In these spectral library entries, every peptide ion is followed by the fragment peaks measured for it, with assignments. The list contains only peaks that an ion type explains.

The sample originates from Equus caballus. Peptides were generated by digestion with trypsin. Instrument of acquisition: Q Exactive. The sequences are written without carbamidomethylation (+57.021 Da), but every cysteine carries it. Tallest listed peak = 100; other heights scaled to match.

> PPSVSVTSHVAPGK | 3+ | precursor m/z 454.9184
110.0719 100 immonium H
129.1027 31 y1-H2O
130.0866 19 y1-NH3
141.1026 5 internal AP-CO
147.1132 16 y1
155.0818 5 internal PG
157.0975 15 internal PS-CO
167.0820 13 internal PS-H2O
169.0975 7 internal AP
171.0766 3 internal TS-H2O
173.1286 3 internal VT-CO
185.0924 17 internal PS
186.1240 5 y2-H2O
187.1082 9 y2-NH3
189.0874 9 internal TS
195.1132 4 b2
197.1039 3 internal SH-CO
201.1239 2 internal VT
204.1348 14 y2
225.0984 6 internal SH
274.1401 5 internal SVS
282.1458 4 b3
284.1610 4 y3-NH3
301.1877 40 y3
304.6798 7 y6 2+
308.1730 2 internal HVA
324.1669 3 internal SHV
326.1462 2 internal TSH
354.2144 3 y4-H2O
371.1929 4 internal PSVS
372.2247 18 y4
381.2142 3 b4
395.2034 4 internal SHVA
425.2154 7 internal VTSH
437.7252 4 b9-H2O 2+
446.7304 8 b9 2+
450.2354 3 b5-H2O
468.2471 5 b5
471.2941 5 y5
567.3154 2 b6
695.3834 3 y7
737.3830 4 b8-H2O
755.3950 4 b8
796.4302 5 y8
982.5334 5 y10
Conf.: firm, 99%